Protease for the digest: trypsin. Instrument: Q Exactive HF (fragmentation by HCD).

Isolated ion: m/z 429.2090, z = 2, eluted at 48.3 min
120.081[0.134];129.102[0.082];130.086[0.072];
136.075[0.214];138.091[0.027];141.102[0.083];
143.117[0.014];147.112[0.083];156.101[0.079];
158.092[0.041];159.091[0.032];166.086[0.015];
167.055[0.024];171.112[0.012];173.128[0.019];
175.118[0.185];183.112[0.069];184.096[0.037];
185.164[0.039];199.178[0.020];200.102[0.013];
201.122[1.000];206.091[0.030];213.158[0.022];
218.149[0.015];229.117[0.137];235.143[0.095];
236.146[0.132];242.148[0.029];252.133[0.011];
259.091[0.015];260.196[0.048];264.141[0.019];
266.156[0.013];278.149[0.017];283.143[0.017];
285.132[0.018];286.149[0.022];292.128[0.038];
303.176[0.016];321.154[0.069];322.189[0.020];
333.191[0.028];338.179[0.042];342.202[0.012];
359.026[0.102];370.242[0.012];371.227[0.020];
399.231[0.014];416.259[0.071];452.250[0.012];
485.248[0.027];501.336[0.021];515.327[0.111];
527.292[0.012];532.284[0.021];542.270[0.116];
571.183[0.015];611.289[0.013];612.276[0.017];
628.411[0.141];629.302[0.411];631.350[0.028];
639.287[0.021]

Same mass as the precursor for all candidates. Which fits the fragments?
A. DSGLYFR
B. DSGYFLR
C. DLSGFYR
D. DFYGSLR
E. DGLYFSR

Candidate C, DLSGFYR. Tally of matched b and y ions: 3 for A, 1 for B, 6 for C, 1 for D and 1 for E.

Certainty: very strong, 99%
Annotation:
| m/z | ion |
|---|---|
| 120.08 | immonium F |
| 136.08 | immonium Y |
| 158.09 | y1-NH3+ |
| 175.12 | y1+ |
| 201.12 | a2+ |
| 229.12 | b2+ |
| 292.13 | int SGF |
| 321.15 | y2-NH3+ |
| 338.18 | y2+ |
| 485.25 | y3+ |
| 542.27 | y4+ |
| 611.29 | y5-H2O+ |
| 612.28 | y5-NH3+ |
| 629.30 | y5+ |